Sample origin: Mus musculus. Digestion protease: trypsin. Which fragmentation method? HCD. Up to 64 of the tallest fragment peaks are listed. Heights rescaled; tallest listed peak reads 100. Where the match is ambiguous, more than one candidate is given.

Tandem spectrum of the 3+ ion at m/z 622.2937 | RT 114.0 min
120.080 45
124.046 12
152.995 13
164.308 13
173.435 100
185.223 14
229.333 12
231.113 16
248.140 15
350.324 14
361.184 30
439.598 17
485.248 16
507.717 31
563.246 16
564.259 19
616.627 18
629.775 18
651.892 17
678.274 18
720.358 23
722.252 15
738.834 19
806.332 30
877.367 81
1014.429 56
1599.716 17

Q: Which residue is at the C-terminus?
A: Arginine, i.e. R.

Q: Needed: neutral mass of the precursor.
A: Multiplying (m/z − 1.00728) by 3 gives a neutral mass of 1863.859 Da.

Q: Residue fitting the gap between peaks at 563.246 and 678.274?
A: It works out to 115.028, which fits aspartate (D) (residue mass 115.027).

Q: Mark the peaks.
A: 877.367 is y8; 1014.429 is y9; 120.080 is imm. F; 507.717 is y9++; 806.332 is y7; 361.184 is y3; 720.358 is b6-H2O; 738.834 is y13++; 564.259 is y10++; 678.274 is y6; 629.775 is y11++; 563.246 is y5; 248.140 is a2

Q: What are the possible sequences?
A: QFLFAMLHAQDSDEGR [0.99]

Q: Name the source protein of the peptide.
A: X-linked retinitis pigmentosa GTPase regulator-interacting protein 1 (Rpgrip1, Q9EPQ2), residues 1236 to 1251.

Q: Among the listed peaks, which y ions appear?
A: y3, y5, y6, y7, y8, y9, y10, y11 and y13.

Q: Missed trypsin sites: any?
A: Missed cleavages: none.